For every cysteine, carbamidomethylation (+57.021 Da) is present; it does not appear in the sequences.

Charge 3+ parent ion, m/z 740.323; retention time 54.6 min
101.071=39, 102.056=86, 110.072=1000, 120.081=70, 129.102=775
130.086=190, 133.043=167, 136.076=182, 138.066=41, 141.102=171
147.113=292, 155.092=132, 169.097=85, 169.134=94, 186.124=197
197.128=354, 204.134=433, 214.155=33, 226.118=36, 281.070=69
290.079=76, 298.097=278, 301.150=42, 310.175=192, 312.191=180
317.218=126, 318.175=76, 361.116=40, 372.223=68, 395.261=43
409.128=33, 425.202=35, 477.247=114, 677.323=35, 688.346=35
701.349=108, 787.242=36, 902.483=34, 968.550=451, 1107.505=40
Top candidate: HCECAEEGTRNVVAECLGK (confidence 90%)
Share of listed intensity explained: 59% | Bond coverage: 7 of 18 | Measured neutral mass: 2217.947 Da
Peak annotations:
102.056  immonium E
110.072  immonium H
129.102  y1-H2O
130.086  y1-NH3
133.043  immonium C(cam)
147.113  y1
186.124  y2-H2O
204.134  y2
298.097  b2
317.218  y3
361.116  int(ECA)
409.128  b3-H2O
477.247  y4
677.323  y6
787.242  b6

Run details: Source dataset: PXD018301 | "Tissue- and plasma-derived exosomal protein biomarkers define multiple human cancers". Organisms in this study: Homo sapiens and Mus musculus. The sample: strain: Pan02 (pancreatic cancer cell line); material: exosomes from cell culture supernatant; extract: sequential ultracentrifugation, tryptic digest. Digestion of the proteins employed trypsin. Tandem mass spectra were obtained by HCD.